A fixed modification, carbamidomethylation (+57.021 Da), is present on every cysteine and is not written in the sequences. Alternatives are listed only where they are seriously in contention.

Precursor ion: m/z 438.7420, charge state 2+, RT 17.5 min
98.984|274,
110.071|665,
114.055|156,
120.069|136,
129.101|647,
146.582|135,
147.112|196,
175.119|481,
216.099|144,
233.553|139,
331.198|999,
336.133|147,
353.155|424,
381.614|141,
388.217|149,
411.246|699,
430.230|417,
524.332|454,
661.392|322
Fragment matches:
m/z 110.071: immonium H
m/z 175.119: y(1)
m/z 216.099: b(2)
m/z 331.198: y(5)^2
m/z 336.133: b(3)-17
m/z 353.155: b(3)
m/z 388.217: y(6)^2
m/z 411.246: y(3)
m/z 430.230: precursor-17^2
m/z 524.332: y(4)
m/z 661.392: y(5)
Peptide matches:
1. TNHIHVR	confident, 99%
Modifications: none
Theoretical neutral mass: 875.4726 Da
Precursor error: -3.6 ppm
Cleavage: one end was not made by the enzyme

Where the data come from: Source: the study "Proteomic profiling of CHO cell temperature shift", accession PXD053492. Species: Cricetulus griseus. Recorded for this sample: strain: CHO-K1 (monoclonal antibody producing); material: cells; medium: SFM-II; treatment: temperature shift to 31 °C. Digestion protease: trypsin. For these measurements the instrument was Orbitrap Eclipse and fragmentation was done by HCD.